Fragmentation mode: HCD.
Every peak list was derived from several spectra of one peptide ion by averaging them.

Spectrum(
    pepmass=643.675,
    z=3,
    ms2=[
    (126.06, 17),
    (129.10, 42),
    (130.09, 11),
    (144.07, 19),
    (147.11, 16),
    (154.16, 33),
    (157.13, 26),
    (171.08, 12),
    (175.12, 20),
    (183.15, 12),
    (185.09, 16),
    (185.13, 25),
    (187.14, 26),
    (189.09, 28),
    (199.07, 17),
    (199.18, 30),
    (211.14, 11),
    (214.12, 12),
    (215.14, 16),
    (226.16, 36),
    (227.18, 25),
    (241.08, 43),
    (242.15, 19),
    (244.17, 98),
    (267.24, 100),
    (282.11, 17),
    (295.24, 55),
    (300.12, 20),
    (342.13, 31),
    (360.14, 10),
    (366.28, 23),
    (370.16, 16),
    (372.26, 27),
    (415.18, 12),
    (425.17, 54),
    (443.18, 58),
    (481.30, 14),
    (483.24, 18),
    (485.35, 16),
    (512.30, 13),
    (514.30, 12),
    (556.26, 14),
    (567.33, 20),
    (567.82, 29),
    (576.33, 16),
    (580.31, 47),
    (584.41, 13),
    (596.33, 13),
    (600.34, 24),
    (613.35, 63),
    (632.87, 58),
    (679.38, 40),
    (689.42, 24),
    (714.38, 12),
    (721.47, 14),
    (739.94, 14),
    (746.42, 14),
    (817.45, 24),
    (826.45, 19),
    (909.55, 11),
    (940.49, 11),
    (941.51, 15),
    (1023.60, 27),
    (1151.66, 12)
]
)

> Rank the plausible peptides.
{"M[Oxidation]SDTTILQNSTHVIKPK": "high"}

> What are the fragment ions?
129.10 (y(1)-H2O) | 130.09 (y(1)-NH3) | 147.11 (y(1)) | 171.08 (b(2)-CH4SO) | 226.16 (y(2)-H2O) | 244.17 (y(2)) | 372.26 (y(3)) | 485.35 (y(4)) | 512.30 (y(9)++) | 567.33 (y(10)-H2O++) | 567.82 (y(10)-NH3++) | 576.33 (y(10)++) | 584.41 (y(5)) | 632.87 (y(11)++) | 689.42 (y(12)++) | 721.47 (y(6)) | 739.94 (y(13)++) | 909.55 (y(8)) | 1023.60 (y(9)) | 1151.66 (y(10))

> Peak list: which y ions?
y1, y2, y3, y4, y5, y6, y8, y9, y10, y11, y12 and y13.

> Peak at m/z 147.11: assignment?
m/z 147.11 is labelled y(1), which refers to the last residue (K), charge 1+.

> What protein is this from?
2-methylcitrate synthase (prpC, P31660), residues 1 to 17.